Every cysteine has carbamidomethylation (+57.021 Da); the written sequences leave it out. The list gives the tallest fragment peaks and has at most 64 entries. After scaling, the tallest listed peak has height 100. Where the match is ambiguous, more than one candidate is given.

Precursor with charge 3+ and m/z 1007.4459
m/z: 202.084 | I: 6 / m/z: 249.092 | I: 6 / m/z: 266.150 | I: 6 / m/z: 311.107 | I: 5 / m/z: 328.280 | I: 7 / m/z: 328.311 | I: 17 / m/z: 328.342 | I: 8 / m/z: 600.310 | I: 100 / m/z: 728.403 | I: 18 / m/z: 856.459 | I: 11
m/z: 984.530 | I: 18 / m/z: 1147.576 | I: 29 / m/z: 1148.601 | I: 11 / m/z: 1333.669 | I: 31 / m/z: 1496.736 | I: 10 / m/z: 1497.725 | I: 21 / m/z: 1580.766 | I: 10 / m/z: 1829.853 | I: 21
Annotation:
int(TM(+15.99)): 249.092
int(YM(+15.99)): 311.107
y(6): 600.310
y(7): 728.403
y(8): 856.459
y(9): 984.530
y(10): 1147.576
y(11): 1333.669
y(12): 1496.736
y(15)-CH4SO: 1829.853
Proposed peptide: VTM(+15.99)TCSASSSVSYM(+15.99)YWYQQKPGSSPR
Match confidence: probable, 90%
Modified residues: oxidation on M3 and oxidation on M14 | Elemental formula: C129H194N34O44S3 | Calculated mass: 3019.3150 Da | Precursor mass error: +0.3 ppm | Intensity explained: 75% | Residues whose order the peaks leave open: V1-M14, P21-R26

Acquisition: Digestion protease: trypsin. The measurements used Q Exactive as the mass spectrometer and HCD for fragmentation.